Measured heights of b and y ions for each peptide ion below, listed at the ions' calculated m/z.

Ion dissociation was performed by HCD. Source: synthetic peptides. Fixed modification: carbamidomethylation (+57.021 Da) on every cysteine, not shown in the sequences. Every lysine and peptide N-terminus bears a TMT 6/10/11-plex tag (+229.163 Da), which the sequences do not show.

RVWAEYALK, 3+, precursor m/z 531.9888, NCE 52
193.639 0.490 b1++, 243.174 0.080 b2++, 336.213 0.120 b3++, 371.732 0.110 b4++, 376.276 1.000 y1, 386.271 0.420 b1,
436.253 0.510 b5++, 485.340 0.110 b2, 489.360 0.480 y2, 517.785 0.090 b6++, 560.397 0.290 y3, 671.419 0.150 b3,
723.460 0.050 y4, 742.456 0.130 b4, 871.499 0.300 b5, 1034.562 0.060 b6

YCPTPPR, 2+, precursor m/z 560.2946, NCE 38
175.119 0.435 y1, 272.172 0.094 y2, 364.181 0.024 y6++, 369.224 0.459 y3, 393.234 0.518 b1, 470.272 0.035 y4,
553.264 1.000 b2, 567.325 0.459 y5, 650.317 0.071 b3, 727.356 0.365 y6, 751.365 0.788 b4, 848.417 0.012 b5

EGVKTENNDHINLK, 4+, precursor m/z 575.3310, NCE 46
359.213 0.160 b1, 376.276 0.690 y1, 416.234 0.220 b2, 427.276 0.010 y5++, 436.784 0.380 b4++, 487.308 0.360 b5++,
489.360 0.390 y2, 515.303 0.190 b3, 528.279 0.050 b10+++, 551.829 0.330 b6++, 603.403 0.850 y3, 608.851 0.390 b7++,
663.354 0.010 y9++, 665.872 0.270 b8++, 716.487 0.250 y4, 723.385 1.000 b9++, 791.915 0.020 b10++, 853.546 0.020 y5,
872.561 0.010 b4, 1445.764 0.020 b9